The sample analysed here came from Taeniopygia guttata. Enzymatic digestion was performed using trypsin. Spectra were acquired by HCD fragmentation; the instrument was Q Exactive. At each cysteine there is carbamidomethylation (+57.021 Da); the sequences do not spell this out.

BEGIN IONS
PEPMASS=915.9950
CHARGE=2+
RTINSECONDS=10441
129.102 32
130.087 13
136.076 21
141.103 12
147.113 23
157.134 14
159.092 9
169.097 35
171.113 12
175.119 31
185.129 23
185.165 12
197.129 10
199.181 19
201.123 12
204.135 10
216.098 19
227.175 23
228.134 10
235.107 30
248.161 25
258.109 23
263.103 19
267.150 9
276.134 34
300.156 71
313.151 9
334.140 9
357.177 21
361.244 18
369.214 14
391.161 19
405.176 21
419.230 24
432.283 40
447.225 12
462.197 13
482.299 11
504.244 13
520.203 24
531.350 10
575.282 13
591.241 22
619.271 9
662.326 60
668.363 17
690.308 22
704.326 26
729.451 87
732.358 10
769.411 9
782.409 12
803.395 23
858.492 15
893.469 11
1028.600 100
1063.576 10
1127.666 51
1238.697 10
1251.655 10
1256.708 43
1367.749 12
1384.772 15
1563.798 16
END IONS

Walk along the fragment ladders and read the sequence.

At charge 2+, a precursor m/z of 915.9950 gives a neutral mass of 1829.975 Da.

Take water plus a proton (19.018) as the start and read the y series from the C-terminus:
y1 147.113: +128.095 = K
y2 248.161: +101.048 = T
y3 361.244: +113.083 = L/I
y4 432.283: +71.039 = A
y5 531.350: +99.067 = V
y7 729.451: +198.101 = tentatively P + T, order unknown
y8 858.492: +129.041 = E
y10 1028.600: +170.108 = tentatively A + V, or G + L/I, order unknown
y11 1127.666: +99.066 = V
y12 1256.708: +129.042 = E
y13 1384.772: +128.064 = Q
Taking the last y ion from MH+ leaves 446.21 = a gap, left open

The b series goes from the N-terminus, and its starting value is a proton (1.007):
b2 185.129: +184.122 = tentatively A + L/I, order unknown
b3 300.156: +115.027 = D
b4 447.225: +147.069 = F
b5 575.282: +128.057 = Q
b6 704.326: +129.044 = E
b7 803.395: +99.069 = V

What the steps support is <gap 184.122>DFQEV<gap 170.108>E<gap 198.101>VALTK; they leave the rest open. L = Leu or Ile.

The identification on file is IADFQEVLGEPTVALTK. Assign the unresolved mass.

184.122: IA, 184.121 by calculation
170.108: LG, 170.106 by calculation
198.101: PT, 198.100 by calculation
The peptide's calculated mass is 1829.977 Da.

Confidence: 99%
Fragment annotation: 1028.600 = y10 | 729.451 = y7 | 300.156 = b3 | 1127.666 = y11 | 1256.708 = y12 | 432.283 = y4 | 276.134 = int FQ | 129.102 = y1-18 | 235.107 = int DF-28 | 704.326 = b6 | 248.161 = y2 | 520.203 = int DFQE | 419.230 = a4 | 258.109 = int QE | 147.113 = y1 | 803.395 = b7 | 185.129 = b2 | 405.176 = int FQE | 357.177 = int QEV | 391.161 = int DFQ | 263.103 = int DF | 361.244 = y3 | 1384.772 = y13 | 858.492 = y8 | 369.214 = int PTVA | 157.134 = a2 | 130.087 = y1-17 | 504.244 = int FQEV | 575.282 = b5 | 462.197 = int ADFQ | 171.113 = int LG | 201.123 = int TV | 447.225 = b4 | 1367.749 = y13-17 | 482.299 = int PTVAL | 531.350 = y5 | 1238.697 = y12-18 | 334.140 = int ADF